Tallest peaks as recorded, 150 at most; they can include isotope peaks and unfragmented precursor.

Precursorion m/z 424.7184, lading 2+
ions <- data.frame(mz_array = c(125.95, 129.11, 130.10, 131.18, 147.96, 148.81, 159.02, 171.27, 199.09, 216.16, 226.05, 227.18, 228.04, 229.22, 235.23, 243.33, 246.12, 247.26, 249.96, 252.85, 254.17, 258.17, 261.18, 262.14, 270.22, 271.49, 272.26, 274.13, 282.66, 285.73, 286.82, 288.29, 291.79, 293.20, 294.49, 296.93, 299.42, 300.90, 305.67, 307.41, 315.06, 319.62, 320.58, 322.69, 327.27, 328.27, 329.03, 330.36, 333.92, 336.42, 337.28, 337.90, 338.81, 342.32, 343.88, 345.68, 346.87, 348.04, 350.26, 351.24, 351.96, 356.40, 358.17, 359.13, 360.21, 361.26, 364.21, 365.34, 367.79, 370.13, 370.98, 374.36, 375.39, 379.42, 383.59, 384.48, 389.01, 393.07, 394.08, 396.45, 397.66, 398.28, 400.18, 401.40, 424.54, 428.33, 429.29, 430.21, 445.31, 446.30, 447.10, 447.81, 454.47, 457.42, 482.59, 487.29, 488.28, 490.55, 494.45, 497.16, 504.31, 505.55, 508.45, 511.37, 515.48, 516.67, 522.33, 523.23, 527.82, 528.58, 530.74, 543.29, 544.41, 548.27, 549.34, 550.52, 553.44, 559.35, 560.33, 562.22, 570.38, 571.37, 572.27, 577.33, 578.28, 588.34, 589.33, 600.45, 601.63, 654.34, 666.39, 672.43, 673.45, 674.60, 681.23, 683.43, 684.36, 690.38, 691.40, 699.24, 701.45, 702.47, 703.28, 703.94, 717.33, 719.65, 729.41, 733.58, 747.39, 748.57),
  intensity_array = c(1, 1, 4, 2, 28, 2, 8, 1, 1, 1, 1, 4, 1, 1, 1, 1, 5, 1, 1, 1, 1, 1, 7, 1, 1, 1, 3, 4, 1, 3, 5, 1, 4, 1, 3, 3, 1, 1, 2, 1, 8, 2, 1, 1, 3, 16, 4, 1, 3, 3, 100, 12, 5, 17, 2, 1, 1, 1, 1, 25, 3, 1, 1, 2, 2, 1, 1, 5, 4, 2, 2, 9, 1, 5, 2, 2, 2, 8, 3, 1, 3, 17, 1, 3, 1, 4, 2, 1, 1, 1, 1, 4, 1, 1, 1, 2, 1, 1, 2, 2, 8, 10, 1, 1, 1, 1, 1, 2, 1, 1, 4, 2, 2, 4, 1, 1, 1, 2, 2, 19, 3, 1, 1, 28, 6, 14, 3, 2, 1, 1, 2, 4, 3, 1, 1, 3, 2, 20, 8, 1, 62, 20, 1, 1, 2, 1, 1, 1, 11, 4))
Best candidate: TGLRC[+57.0215]LE
Confidence in the match: 99%
Competing matches: n/a
Mods: carbamidomethylation on C5
Elemental formula: C34H61N11O12S
Calculated monoisotopic mass: 847.4222 Da
Precursor error: +0.1 ppm
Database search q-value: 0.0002
Protein's organism: Schizosaccharomyces pombe
Observed mass: 847.422 Da
Residues the ladder does not order: none
Peak assignments: 701.45 = b6 | 577.33 = y4 | 147.96 = y1 | 351.24 = b6++ | 690.38 = y5 | 702.47 = b6 isotope | 588.34 = b5 | 747.39 = y6 | 374.36 = y6++ | 691.40 = y5 isotope | 159.02 = b2 | 261.18 = y2 | 578.28 = y4 isotope | 130.10 = y1-H2O | 428.33 = b4 | 672.43 = y5-H2O | 748.57 = y6 isotope | 589.33 = b5 isotope | 570.38 = b5-H2O | 272.26 = b3 | 683.43 = b6-H2O | 559.35 = y4-H2O | 429.29 = b4 isotope | 571.37 = b5-H2O isotope

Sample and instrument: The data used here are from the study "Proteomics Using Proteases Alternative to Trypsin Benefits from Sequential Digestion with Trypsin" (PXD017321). Sample: Schizosaccharomyces pombe OY26. Sample details: strain: oy26; material: whole cell lysate; extract: in-gel digest with GluC. Proteins were digested with Glu-C. Acquired on LTQ Orbitrap Elite with CID. Expect fragment mass errors of up to 0.5 m/z.